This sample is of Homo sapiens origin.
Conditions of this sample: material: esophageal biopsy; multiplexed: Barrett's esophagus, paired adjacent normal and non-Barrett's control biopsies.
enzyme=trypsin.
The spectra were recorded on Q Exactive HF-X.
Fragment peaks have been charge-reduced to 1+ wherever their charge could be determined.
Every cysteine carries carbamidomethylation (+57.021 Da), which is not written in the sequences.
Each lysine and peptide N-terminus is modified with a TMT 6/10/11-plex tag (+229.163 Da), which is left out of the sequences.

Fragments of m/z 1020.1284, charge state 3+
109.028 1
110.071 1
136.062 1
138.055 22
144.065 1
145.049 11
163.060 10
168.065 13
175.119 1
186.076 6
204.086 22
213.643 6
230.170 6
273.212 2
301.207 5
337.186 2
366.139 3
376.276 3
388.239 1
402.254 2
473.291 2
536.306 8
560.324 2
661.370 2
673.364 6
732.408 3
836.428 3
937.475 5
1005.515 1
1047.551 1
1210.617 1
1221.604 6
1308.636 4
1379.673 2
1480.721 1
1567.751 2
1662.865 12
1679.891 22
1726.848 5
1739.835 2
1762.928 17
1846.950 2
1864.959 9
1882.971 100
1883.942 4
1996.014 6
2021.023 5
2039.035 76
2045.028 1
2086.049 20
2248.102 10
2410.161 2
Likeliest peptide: ASQN[+1378.4757]ITYHCK (very likely)
PTMs: an N-glycan of composition HexNAc2Hex6 on N4; Formula: C119[13C]8H206N20[15N]2O61S; Measured neutral mass: 3057.363 Da
Fragment assignments: 110.071 (imm. H) | 138.055 (oxonium HexNAc fragment) | 144.065 (oxonium HexNAc fragment) | 168.065 (oxonium HexNAc-2H2O) | 186.076 (oxonium HexNAc-H2O) | 204.086 (oxonium HexNAc) | 230.170 (tag ion) | 273.212 (a1+) | 301.207 (b1+) | 337.186 (y3++) | 366.139 (oxonium HexHexNAc) | 376.276 (y1+) | 388.239 (b2+) | 536.306 (y2+) | 673.364 (y3+) | 836.428 (y4+) | 937.475 (y5+) | 1679.891 (Y0+) | 1882.971 (Y1+) | 2086.049 (Y2+) | 2248.102 (Y3+) | 2410.161 (Y4+)